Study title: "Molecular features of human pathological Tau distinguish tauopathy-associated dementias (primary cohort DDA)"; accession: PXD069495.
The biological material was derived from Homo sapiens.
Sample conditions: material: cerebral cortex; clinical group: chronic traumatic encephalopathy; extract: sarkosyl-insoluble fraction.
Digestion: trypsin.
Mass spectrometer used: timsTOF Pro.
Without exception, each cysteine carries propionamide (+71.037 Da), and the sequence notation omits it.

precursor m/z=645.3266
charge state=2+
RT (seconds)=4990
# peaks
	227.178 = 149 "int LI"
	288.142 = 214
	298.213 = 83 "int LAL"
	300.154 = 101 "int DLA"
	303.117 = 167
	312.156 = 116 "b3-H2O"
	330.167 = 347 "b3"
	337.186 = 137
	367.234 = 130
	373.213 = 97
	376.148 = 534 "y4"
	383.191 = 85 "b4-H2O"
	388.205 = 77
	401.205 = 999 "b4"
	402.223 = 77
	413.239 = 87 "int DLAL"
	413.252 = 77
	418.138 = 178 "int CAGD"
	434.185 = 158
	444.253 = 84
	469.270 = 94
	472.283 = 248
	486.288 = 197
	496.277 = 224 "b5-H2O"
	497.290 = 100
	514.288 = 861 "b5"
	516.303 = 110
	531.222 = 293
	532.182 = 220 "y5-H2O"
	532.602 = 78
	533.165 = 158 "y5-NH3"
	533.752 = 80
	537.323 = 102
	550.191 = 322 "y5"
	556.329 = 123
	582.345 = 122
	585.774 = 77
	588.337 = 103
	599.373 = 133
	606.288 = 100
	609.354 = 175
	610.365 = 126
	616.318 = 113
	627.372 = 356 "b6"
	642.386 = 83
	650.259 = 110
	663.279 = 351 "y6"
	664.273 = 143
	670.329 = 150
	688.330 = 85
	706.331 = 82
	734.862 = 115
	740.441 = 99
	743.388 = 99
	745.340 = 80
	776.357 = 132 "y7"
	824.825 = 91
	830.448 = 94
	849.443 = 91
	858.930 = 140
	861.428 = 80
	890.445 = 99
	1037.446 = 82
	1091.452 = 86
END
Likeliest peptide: TDLALILCAGDN, very high
Modified residues: only the fixed ones
Elemental formula: C54H92N14O20S
Monoisotopic mass: 1288.6333 Da
Precursor mass error: +4.1 ppm
Cleavages seen: 6 of 11
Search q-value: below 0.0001
Observed mass: 1288.639 Da
Residues the ladder does not order: T1-L3, A9-N12